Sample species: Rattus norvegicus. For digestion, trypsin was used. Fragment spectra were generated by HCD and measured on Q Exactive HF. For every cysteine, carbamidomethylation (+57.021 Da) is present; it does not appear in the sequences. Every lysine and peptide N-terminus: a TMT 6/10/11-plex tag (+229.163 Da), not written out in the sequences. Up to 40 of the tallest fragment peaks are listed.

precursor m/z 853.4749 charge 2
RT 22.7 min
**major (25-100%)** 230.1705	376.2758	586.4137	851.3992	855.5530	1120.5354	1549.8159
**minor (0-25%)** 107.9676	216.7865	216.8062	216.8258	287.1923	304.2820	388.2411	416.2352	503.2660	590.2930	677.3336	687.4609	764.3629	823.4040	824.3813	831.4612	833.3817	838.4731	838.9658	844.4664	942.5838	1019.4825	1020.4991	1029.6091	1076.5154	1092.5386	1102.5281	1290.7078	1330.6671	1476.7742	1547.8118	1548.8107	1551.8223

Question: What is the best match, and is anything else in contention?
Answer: GESSSSSPATPIK (very high, 99%)

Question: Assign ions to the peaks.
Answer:
230.1705  intact tag
287.1923  b1
376.2758  y1
388.2411  a2
416.2352  b2
503.2660  b3
586.4137  y3
590.2930  b4
677.3336  b5
687.4609  y4
764.3629  b6
823.4040  a7
833.3817  b7-H2O
844.4664  precursor-H2O(2+)
851.3992  b7
855.5530  y6
942.5838  y7
1019.4825  b9
1029.6091  y8
1092.5386  a10
1102.5281  b10-H2O
1120.5354  b10
1290.7078  y11
1330.6671  b12

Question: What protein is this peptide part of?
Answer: Golgin A3 (Golga3, D3ZLD5), residues 1382 to 1394; the same sequence is also encoded elsewhere (other genes: 1).